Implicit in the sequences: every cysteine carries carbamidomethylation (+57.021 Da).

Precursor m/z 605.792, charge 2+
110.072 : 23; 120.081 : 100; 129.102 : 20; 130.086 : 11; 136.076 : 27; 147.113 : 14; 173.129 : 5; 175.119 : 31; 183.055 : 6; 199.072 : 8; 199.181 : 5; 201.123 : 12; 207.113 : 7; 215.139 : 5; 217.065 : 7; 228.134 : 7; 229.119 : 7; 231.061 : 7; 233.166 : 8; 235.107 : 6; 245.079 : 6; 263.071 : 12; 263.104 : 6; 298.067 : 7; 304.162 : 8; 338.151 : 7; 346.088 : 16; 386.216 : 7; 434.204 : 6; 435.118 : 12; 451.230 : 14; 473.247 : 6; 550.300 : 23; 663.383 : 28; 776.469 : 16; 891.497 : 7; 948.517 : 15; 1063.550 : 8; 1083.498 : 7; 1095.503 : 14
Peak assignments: 175.119 -> y1 +R, 304.162 -> y2 +E, 451.230 -> y3 +F, 550.300 -> y4 +V, 663.383 -> y5 +I, 776.469 -> y6 +I, 891.497 -> y7 +D, 948.517 -> y8 +G, 1063.550 -> y9 +D, 263.071 -> b2 +M(+15.99)D, 435.118 -> b4 +GD, 434.204 -> y3-NH3, 199.072 -> b2-CH4SO, 201.123 -> internal DI-CO, 229.119 -> internal DI, 120.081 -> imm. F
Leading candidate: M(+15.99)DGDIIVFER
Probability correct: 0.99
Molecular formula: C52H83N13O18S
Bonds covered: 9 of 9
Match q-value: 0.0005
Residues whose order the peaks leave open: none

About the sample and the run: Organisms in this study: Spodoptera frugiperda and Trichoplusia ni. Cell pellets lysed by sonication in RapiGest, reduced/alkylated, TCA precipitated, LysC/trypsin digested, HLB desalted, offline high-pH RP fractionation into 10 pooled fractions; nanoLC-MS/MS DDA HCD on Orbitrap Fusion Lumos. Recorded for this sample: strain: Sf21; material: cells; extract: tryptic peptides, high pH reversed-phase prefractionated; method: MaxQuant Andromeda peak list, HCD FTMS. The sample was digested using trypsin. Processing: isotope clusters collapsed and converted to charge 1; other peaks left as measured.